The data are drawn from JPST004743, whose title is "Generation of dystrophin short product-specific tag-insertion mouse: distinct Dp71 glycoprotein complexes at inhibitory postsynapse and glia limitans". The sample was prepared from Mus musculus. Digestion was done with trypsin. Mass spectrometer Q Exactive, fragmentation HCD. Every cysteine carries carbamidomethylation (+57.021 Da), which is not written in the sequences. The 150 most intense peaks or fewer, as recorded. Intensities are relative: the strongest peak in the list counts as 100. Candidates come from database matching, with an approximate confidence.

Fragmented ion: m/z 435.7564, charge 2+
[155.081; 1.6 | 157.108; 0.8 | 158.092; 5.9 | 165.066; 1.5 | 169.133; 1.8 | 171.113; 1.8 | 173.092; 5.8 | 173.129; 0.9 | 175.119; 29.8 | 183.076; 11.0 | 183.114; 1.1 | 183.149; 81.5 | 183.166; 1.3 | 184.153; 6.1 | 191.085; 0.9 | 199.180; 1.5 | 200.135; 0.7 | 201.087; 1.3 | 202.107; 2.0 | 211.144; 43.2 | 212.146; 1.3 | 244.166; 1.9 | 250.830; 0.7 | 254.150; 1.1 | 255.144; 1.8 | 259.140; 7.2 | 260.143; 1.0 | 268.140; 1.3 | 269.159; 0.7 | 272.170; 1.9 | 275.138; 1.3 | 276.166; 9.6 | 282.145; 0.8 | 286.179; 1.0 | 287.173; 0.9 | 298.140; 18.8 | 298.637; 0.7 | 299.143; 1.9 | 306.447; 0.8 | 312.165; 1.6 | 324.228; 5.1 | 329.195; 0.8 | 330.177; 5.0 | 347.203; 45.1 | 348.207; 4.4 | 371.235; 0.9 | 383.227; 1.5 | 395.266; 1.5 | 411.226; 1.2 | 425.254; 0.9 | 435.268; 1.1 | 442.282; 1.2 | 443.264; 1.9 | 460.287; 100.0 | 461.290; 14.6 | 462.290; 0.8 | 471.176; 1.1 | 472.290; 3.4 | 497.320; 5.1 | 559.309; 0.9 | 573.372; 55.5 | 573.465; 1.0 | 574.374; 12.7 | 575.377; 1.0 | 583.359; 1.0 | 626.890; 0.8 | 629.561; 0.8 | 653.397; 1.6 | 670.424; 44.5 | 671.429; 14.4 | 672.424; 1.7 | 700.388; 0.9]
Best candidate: [Formyl]-TAPLIATR
Assignment confidence: 85%
PTMs: formylation on the N-terminus
Chemical formula: C38H67N11O12
Theoretical neutral mass: 869.4971 Da
Protein: Alpha-1-syntrophin (Snta1, Q3UVD6)
Location: 334-341
Species: Mus musculus
Neutral mass: 869.498 Da
Labelled peaks:
y1: 175.119
y2: 276.166
y3: 347.203
y4: 460.287
y5: 573.372
y6: 670.424
y7^2: 371.235
b2: 201.087
b3: 298.140
b4: 411.226
y1-H2O: 157.108
y1-NH3: 158.092
y2-NH3: 259.140
y3-H2O: 329.195
y3-NH3: 330.177
y4-H2O: 442.282
y4-NH3: 443.264
y6-NH3: 653.397
b2-H2O: 183.076
a2: 173.092
a4: 383.227
int. PL-CO: 183.149
int. PL: 211.144
int. PLI: 324.228
int. APLI: 395.266
int. PL-CO iso1: 184.153
int. PL iso1: 212.146
y2-NH3 iso1: 260.143
b3 iso1: 299.143
y3 iso1: 348.207
y4 iso1: 461.290
y4 iso2: 462.290
y5 iso1: 574.374
y5 iso2: 575.377
y6 iso1: 671.429